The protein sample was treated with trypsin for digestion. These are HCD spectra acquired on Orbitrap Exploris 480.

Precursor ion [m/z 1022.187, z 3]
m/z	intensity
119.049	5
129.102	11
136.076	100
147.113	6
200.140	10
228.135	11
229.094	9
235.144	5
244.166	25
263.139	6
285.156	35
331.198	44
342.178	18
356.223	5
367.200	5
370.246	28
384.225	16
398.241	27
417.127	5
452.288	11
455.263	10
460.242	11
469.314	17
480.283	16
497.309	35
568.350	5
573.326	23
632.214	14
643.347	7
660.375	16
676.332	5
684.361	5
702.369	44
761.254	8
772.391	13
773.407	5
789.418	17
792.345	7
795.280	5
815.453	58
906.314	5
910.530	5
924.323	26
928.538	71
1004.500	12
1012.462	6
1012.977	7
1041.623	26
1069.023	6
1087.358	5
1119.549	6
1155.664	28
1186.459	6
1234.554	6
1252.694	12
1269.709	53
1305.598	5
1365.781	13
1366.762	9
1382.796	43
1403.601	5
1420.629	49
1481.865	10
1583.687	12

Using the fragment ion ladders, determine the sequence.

The precursor at m/z 1022.187, charge 3+, has a neutral mass of 3063.539 Da.

Beginning at water plus a proton (19.018), read the y ions from the C-terminus:
y1 147.113: +128.095 = K
y2 244.166: +97.053 = P
y3 331.198: +87.032 = S
y4 460.242: +129.044 = E
y5 573.326: +113.084 = L/I
y6 702.369: +129.043 = E
y7 815.453: +113.084 = L/I
y8 928.538: +113.085 = L/I
y9 1041.623: +113.085 = L/I
y10 1155.664: +114.041 = N
y11 1269.709: +114.045 = N
y12 1382.796: +113.087 = L/I
y13 1481.865: +99.069 = V
Delta mass, final y ion to intact peptide (MH+): 1582.68 = unidentified residues

Stepping through the b ions from the N-terminus, beginning from a proton (1.007):
b ion 285.156: +284.149 = tentatively Q + R, order unknown
b ion 398.241: +113.085 = L/I
b ion 497.309: +99.068 = V
b ion 660.375: +163.066 = Y
b ion 789.418: +129.043 = E
b ion 1004.500: +215.082 = tentatively N + T, or Q + S, order unknown
b ion 1234.554: +230.054 = possibly D + D
b ion 1305.598: +71.044 = A
b ion 1420.629: +115.031 = D
b ion 1583.687: +163.058 = Y

Reading, N- to C-terminus: [284.149]LVYE[215.082][230.054]ADYVLNNLLLELESPK (unresolved stretches are given as masses). Any L could be I.

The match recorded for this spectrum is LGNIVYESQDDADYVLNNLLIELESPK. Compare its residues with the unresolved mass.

Gap 284.149 -> LGN (284.148)
Gap 215.082 -> SQ (215.091)
Gap 230.054 -> DD (230.054)
Total: 3063.529 Da calculated, 3063.539 Da from the precursor.

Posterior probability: 99%
Peak annotations:
136.076	imm(Y)
928.538	y8
815.453	y7
1269.709	y11
1420.629	b13
331.198	y3
702.369	y6
1382.796	y12
285.156	b3
497.309	b5
370.246	a4
1155.664	y10
398.241	b4
1041.623	y9
244.166	y2
573.326	y5
342.178	internal LNN
789.418	b7
469.314	a5
384.225	internal GNIV
660.375	b6
480.283	b5-NH3
772.391	b7-NH3
1004.500	b9
1583.687	b14
460.242	y4
129.102	y1-H2O
228.135	internal NI
455.263	internal LNNL
1481.865	y13
200.140	internal NI-CO
229.094	internal NN
643.347	b6-NH3
147.113	y1
1234.554	b11
263.139	internal VY
684.361	y6-H2O
910.530	y8-H2O
235.144	internal VY-CO
1305.598	b12
417.127	internal DDAD
1403.601	b13-NH3